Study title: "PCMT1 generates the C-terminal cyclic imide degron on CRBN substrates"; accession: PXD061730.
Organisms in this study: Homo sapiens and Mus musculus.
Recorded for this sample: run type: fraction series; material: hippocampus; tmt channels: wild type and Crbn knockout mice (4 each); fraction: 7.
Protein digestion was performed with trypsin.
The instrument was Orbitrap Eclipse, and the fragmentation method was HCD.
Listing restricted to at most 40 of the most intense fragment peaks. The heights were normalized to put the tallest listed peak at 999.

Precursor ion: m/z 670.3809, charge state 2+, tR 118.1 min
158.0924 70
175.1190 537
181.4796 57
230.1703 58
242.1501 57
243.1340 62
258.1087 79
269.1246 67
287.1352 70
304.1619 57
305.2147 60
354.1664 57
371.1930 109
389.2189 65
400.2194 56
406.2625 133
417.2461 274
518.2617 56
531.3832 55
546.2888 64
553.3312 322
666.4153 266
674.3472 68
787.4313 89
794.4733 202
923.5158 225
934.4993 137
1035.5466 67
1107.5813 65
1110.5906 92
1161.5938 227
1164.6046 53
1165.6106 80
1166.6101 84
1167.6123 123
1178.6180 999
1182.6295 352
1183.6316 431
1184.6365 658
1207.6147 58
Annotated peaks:
y1 175.1190
y2 304.1619
y3 417.2461
y4 546.2888
y5 674.3472
y6 787.4313
y7 934.4993
b1 406.2625
b2 553.3312
b3 666.4153
b4 794.4733
b5 923.5158
y1-17 158.0924
y2-17 287.1352
y3-17 400.2194
int. LQE 371.1930
int. FLQ 389.2189
int. FLQE 518.2617
tag ion 305.2147
Proposed peptide: [TMTpro]-TFLQELER
Match confidence: 99%
Mods: a TMTpro tag on the N-terminus
Chemical formula: C54[13C]7H99N13[15N]2O18
Monoisotopic mass: 1338.7468 Da
Precursor mass error: +0.3 ppm
Bond coverage: 7 of 7
Organism: Mus musculus
Measured neutral mass: 1338.747 Da
Order not fixed by the main ion series: none